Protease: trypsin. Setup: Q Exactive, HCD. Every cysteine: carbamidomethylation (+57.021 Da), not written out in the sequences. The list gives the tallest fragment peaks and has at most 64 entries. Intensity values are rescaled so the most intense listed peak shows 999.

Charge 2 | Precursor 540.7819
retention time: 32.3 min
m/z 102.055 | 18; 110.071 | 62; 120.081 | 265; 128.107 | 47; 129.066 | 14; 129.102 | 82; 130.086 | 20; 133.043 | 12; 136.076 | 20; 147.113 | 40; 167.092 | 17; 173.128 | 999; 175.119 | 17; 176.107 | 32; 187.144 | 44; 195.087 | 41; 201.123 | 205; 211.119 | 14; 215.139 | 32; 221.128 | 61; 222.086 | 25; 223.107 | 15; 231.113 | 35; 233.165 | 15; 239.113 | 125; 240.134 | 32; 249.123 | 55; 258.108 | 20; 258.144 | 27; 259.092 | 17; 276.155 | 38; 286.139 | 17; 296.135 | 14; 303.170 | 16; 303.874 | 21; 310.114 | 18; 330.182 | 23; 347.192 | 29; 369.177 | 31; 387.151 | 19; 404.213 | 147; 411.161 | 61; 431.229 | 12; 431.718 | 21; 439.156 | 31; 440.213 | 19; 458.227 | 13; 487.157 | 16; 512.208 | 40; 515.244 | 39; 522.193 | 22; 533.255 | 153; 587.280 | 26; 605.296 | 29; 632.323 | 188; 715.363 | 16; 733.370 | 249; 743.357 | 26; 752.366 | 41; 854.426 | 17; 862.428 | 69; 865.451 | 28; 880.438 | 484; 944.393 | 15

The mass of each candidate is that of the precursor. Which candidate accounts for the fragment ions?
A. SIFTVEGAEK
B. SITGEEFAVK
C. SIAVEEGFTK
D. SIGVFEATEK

Answer: A, SIFTVEGAEK. How many b and y ions match? 9 for A, 3 for B, 3 for C and 5 for D.

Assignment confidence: 99%
Peak identities:
a2: 173.128
y8: 880.438
imm(F): 120.081
y7: 733.370
b2: 201.123
y6: 632.323
y5: 533.255
y4: 404.213
y1-H2O: 129.102
y8-H2O: 862.428
internal FT-CO: 221.128
internal FT: 249.123
y1: 147.113
y5-H2O: 515.244
y2: 276.155
internal FT-H2O: 231.113
y3: 347.192
y2-H2O: 258.144
b3-H2O: 330.182
y8-H2O++: 431.718
internal EGA: 258.108
y1-NH3: 130.086
internal EGAE: 387.151
imm(E): 102.055
internal VEG: 286.139
y7-H2O: 715.363
internal GA: 129.066
b4-H2O: 431.229